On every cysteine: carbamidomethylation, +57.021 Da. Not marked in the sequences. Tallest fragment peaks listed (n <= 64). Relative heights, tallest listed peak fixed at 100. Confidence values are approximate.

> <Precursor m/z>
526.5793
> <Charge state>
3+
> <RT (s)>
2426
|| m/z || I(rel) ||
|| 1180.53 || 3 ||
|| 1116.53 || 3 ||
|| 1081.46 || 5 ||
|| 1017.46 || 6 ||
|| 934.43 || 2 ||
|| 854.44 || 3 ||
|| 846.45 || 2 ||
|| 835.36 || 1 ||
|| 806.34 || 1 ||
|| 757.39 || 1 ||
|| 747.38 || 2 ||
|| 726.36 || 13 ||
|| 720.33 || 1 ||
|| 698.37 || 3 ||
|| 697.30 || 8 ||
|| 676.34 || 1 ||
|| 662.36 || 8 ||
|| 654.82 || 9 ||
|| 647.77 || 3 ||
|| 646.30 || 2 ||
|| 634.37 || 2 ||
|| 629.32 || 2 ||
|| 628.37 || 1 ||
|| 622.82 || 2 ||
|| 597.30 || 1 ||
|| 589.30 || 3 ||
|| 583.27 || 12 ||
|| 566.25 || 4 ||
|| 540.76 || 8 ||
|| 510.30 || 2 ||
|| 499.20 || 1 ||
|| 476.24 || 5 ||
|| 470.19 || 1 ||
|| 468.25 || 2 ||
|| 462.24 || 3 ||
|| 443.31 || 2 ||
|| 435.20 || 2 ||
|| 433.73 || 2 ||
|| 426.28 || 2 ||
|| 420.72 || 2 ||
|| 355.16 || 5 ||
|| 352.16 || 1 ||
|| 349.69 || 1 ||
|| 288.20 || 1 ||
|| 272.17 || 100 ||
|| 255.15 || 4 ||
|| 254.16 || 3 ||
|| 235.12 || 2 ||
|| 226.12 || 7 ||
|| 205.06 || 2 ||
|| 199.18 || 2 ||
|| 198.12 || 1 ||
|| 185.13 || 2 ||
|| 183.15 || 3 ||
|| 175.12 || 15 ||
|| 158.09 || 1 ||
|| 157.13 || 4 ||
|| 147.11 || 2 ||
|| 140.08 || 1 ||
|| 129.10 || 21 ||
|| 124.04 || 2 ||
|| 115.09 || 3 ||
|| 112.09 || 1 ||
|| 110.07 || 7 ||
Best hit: ALVECRDEEDVSR
Reliability: 90%
Modifications: only the fixed ones
Formula: C62H104N20O26S
Mass error: +0.6 ppm
Share of listed intensity explained: 10%
Neutral mass: 1576.716 Da
Peak annotations: 112.09 -> imm. R-NH3; 157.13 -> a2; 158.09 -> y1-NH3; 175.12 -> y1; 185.13 -> b2; 647.77 -> y10 2+; 697.30 -> y11 2+
Apparently also in the isolation window: KVM[+15.9949]VDHPQEIDPR [z=3] - 272.17 -> y2; 589.30 -> b5; 629.32 -> y5; 726.36 -> b6; 757.39 -> y6; 854.44 -> y7

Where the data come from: Proteins were proteolysed with trypsin. Fragmentation was carried out by HCD, with Orbitrap Exploris 480 as the instrument.